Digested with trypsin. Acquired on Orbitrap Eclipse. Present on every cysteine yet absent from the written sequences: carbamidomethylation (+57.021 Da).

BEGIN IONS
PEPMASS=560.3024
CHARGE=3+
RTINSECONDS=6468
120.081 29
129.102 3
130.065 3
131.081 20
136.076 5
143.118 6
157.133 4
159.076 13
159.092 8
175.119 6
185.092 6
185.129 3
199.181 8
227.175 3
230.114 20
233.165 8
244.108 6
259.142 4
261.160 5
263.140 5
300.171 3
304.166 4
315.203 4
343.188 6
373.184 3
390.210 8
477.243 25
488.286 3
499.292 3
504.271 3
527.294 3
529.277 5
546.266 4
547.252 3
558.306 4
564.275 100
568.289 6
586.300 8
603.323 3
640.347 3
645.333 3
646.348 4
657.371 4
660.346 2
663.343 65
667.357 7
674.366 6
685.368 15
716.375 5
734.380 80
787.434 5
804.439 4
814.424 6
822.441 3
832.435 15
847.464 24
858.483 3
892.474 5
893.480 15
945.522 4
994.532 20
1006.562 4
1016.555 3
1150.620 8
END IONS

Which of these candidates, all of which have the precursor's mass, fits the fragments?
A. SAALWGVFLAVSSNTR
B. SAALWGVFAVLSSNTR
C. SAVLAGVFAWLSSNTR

Answer: A
b and y ions matched in the spectrum: 17 for A, 13 for B and 6 for C.

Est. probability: 99%
Ion assignments: {"y5+": 564.275, "y7+": 734.380, "y6+": 663.343, "imm. F": 120.081, "y4+": 477.243, "y8+": 847.464, "b3+": 230.114, "y9+": 994.532, "a2+": 131.081, "b8+": 832.435, "b7+": 685.368, "b2+": 159.076, "b6+": 586.300, "imm. W": 159.092, "y11+": 1150.620, "y3+": 390.210, "FL-CO internal": 233.165, "b7-H2O+": 667.357, "b8-H2O+": 814.424, "b6-H2O+": 568.289, "y1+": 175.119, "WG internal": 244.108, "FL internal": 261.160, "y7-H2O+": 716.375, "b5+": 529.277, "y15-H2O++": 787.434, "AL-CO internal": 157.133, "a7+": 657.371, "GVF internal": 304.166, "b9+": 945.522, "a6+": 558.306, "y2-NH3+": 259.142, "a8+": 804.439, "y5-H2O+": 546.266, "AL internal": 185.129, "y5-NH3+": 547.252, "b10+": 1016.555, "y3-NH3+": 373.184, "y6-H2O+": 645.333, "LW internal": 300.171, "y12-NH3++": 660.346}